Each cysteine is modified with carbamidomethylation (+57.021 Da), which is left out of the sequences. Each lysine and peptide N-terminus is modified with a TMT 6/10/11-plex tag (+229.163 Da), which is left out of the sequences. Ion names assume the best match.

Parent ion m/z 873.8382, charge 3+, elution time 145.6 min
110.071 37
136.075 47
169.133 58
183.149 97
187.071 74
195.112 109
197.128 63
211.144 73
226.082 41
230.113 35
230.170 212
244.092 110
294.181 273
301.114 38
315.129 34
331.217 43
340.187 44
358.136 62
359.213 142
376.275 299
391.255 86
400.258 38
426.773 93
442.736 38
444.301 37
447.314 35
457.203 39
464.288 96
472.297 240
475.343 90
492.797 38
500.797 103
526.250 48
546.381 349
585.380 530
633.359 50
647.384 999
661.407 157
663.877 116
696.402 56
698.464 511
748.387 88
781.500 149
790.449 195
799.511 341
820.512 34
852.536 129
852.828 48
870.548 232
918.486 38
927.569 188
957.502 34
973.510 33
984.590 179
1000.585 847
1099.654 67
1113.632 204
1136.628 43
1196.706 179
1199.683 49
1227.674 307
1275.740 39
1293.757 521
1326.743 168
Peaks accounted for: 376.275: y1; 475.343: y2; 546.381: y3; 661.407: y4; 790.449: y5; 1000.585: y7; 500.797: y7++; 1099.654: y8; 1196.706: y9; 1293.757: y10; 647.384: y10++; 359.213: b1; 472.297: b2; 585.380: b3; 698.464: b4; 799.511: b5; 870.548: b6; 927.569: b7; 984.590: b8; 1113.632: b9; 1227.674: b10; 1326.743: b11; 1275.740: y10-H2O; 781.500: b5-H2O; 852.536: b6-H2O; 331.217: a1; 444.301: a2; 1199.683: a10; 169.133: int VP-CO; 183.149: int PI-CO; 187.071: int GE; 195.112: int PP; 197.128: int VP; 211.144: int PI; 226.082: int EN-H2O; 230.113: int TAG; 244.092: int EN; 294.181: int VPP; 301.114: int GEN; 315.129: int AGGE; 340.187: int PIE; 358.136: int GGEN; 526.250: int PIEDA; 633.359: int PPVPIE; 230.170: whole tag
Interpretation: EIIITAGGENVPPVPIEDAVK
Assignment confidence: 99%
Molecular formula: C113[13C]8H201N25[15N]2O36 | Intensity explained: 89% | Cleavages seen: 19 of 20 | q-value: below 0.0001 | Organism: Felis catus | Measured neutral mass: 2618.493 Da | Order not shown by the fragments: P15-I16

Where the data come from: The sample derives from Felis catus. The protease used was trypsin. Which instrument? Orbitrap Fusion Lumos.